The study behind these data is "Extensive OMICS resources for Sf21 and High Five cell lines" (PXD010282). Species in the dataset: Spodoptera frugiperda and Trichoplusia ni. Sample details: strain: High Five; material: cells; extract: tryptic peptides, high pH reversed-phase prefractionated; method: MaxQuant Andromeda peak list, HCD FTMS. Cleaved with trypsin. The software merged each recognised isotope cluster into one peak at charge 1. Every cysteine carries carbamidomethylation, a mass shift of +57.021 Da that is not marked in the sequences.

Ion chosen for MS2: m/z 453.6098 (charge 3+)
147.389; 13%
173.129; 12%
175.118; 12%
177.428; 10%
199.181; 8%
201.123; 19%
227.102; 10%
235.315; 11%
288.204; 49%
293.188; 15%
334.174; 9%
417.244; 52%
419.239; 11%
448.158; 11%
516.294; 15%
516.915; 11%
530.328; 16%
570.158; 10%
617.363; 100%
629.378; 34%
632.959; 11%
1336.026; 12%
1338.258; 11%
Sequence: LPHAPLLSLELR, probability 99%
Mods: none
Molecular formula: C63H107N17O16
Matched intensity: 69%
Cleavages seen: 8 of 11
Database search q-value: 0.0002
Protein's organism: Trichoplusia ni
Observed mass: 1357.808 Da
Peak labels:
617.363  y5
417.244  y3
288.204  y2
629.378  b6
201.123  internal LS
530.328  y4
516.294  b5
175.118  y1
173.129  internal LS-CO
419.239  b4